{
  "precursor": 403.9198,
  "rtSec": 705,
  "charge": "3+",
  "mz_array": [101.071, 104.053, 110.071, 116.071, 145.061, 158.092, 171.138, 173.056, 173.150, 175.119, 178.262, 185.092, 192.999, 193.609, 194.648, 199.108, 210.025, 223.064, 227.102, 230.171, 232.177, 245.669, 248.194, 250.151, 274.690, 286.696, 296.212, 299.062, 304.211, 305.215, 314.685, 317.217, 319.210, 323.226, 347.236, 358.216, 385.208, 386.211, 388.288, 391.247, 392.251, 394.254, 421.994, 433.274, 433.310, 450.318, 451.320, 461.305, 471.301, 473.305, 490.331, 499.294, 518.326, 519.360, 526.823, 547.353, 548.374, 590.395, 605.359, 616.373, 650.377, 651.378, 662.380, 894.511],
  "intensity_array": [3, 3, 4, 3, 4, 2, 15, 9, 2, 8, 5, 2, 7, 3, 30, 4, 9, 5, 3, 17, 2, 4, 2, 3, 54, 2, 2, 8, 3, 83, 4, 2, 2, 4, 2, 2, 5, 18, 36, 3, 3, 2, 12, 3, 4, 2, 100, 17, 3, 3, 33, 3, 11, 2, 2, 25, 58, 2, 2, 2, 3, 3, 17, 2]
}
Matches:
#1 (tmtpro)-VSGGGPK(tmtpro) (prob. 0.80)
Observed mass: 1208.738 Da
Fragment ions: 274.690 (y2²⁺); 305.215 (intact tag); 433.310 (y1-H2O); 451.320 (y1); 473.305 (b2-H2O); 548.374 (y2); 605.359 (b4); 662.380 (b5)

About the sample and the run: The biological source of the sample is Mus musculus. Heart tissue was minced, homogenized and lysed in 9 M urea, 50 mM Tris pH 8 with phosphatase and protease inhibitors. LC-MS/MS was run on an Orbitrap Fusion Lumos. Recorded for this sample: material: heart. Peptides were generated by digestion with trypsin. Fragmentation by HCD; spectra measured on Orbitrap Fusion Lumos.